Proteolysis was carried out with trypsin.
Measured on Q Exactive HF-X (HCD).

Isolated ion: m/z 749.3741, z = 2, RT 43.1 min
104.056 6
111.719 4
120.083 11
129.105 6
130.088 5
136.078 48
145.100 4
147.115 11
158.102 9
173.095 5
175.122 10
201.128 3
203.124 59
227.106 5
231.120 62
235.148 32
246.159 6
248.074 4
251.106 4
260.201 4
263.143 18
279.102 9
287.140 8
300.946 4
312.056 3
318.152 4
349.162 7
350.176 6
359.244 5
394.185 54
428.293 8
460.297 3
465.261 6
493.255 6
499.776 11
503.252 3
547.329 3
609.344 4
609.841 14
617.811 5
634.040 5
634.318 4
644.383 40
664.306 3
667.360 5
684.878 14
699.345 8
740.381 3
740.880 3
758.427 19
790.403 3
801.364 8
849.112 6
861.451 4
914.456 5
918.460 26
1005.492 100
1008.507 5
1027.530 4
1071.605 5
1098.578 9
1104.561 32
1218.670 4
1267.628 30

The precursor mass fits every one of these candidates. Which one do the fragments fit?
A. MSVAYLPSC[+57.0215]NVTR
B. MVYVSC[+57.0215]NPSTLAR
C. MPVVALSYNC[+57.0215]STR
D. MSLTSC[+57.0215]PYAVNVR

The answer is B, MVYVSC[+57.0215]NPSTLAR. How many b and y ions match? 2 for A, 15 for B, 2 for C and 1 for D.

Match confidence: high
Peak labels:
m/z 175.122: y1
m/z 246.159: y2
m/z 359.244: y3
m/z 460.297: y4
m/z 547.329: y5
m/z 644.383: y6
m/z 758.427: y7
m/z 918.460: y8
m/z 1005.492: y9
m/z 503.252: y9(2+)
m/z 1104.561: y10
m/z 1267.628: y11
m/z 634.318: y11(2+)
m/z 231.120: b2
m/z 394.185: b3
m/z 493.255: b4
m/z 203.124: a2
m/z 465.261: a4
m/z 235.148: internal VY-28
m/z 248.074: internal SC[+57.0215]
m/z 263.143: internal VY
m/z 350.176: internal YVS
m/z 104.056: imm M
m/z 136.078: imm Y